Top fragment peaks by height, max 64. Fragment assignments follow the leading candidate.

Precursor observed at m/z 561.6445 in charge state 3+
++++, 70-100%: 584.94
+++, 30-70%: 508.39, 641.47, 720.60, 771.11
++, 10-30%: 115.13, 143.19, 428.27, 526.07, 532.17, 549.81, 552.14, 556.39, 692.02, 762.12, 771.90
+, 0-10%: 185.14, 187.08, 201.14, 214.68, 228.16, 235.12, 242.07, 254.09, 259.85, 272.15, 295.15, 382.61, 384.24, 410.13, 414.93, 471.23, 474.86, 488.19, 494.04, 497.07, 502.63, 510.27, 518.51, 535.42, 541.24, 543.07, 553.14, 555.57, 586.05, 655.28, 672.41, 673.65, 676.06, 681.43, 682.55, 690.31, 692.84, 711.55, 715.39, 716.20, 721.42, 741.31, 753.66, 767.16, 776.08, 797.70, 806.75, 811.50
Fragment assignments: 672.41 (y5), 556.39 (y10++), 584.94 (y11++ +G), 641.47 (y12++ +I), 692.02 (y13++ +T), 720.60 (y14++ +G), 771.11 (y15++ +T), 143.19 (b2 +AA), 811.50 (y7-NH3), 711.55 (y14-H2O++), 762.12 (y15-H2O++), 797.70 (y16-H2O++), 115.13 (a2), 428.27 (y3 or b10++)
Proposed peptides:
  AATGTIGGILGVEDRPR, almost certain
PTMs: none
Mass error: +0.3 ppm
Bonds covered: 7 of 16
Protein match: DUF1236 domain-containing protein (BK022_06895, A0A1S1P7H2)
Specificity: one end was not made by the enzyme

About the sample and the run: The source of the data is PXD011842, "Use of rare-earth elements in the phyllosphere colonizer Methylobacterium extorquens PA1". Sampled organism(s): Methylorubrum extorquens PA1. The sample: strain: PA1; material: bacterial cells; setting: in planta (Arabidopsis thaliana phyllosphere). Digestion was done with trypsin. The mass spectrometer used was Orbitrap Fusion, with HCD as the fragmentation method. The fragment scans are low resolution (about ±0.5 m/z).